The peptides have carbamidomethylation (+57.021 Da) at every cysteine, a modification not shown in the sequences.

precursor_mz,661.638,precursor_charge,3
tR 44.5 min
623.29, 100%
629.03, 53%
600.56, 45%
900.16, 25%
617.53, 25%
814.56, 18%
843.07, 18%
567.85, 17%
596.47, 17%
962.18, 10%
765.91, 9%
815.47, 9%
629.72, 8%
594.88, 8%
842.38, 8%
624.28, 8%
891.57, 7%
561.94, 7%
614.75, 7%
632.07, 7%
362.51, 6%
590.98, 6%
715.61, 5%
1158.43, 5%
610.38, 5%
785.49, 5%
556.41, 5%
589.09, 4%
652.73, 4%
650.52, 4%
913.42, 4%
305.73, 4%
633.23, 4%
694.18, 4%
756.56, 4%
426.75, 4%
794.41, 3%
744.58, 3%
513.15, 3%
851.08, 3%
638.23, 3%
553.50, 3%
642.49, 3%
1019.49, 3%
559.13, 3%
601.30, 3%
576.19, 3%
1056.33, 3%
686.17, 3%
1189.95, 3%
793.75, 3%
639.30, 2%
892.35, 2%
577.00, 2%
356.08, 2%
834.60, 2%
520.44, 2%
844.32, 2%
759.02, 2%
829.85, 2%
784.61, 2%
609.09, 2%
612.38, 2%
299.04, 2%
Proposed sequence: AINGPTS[Phospho]AS[Phospho]GDEIPKLPR
How sure: weak, 60%
Also possible: AINGPT[Phospho]SAS[Phospho]GDEIPKLPR - very weak, 30%; AINGPT[Phospho]S[Phospho]ASGDEIPKLPR - very weak, 10%
Protein match: RNA-binding protein FXR1 (Fxr1, Q61584)
Residues: 635-652
Protein's organism: Mus musculus
Annotation (first sequence): {"299.04": "b3", "356.08": "b4", "567.85": "y16-H3PO4+++", "596.47": "y10++", "600.56": "y16+++", "610.38": "y5", "623.29": "b7-H3PO4", "624.28": "b7-H3PO4 M+1", "629.03": "prec-H3PO4+++", "765.91": "y13++", "814.56": "y14++", "843.07": "y15++", "851.08": "y16-H3PO4++", "900.16": "y16++"}

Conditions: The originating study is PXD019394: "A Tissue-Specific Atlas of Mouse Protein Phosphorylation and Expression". The origin of the sample is Mus musculus. Proteins were proteolysed with trypsin. Instrument = LTQ Orbitrap; fragmentation = CID. Fragments were measured at unit resolution, so match them within 0.5 m/z.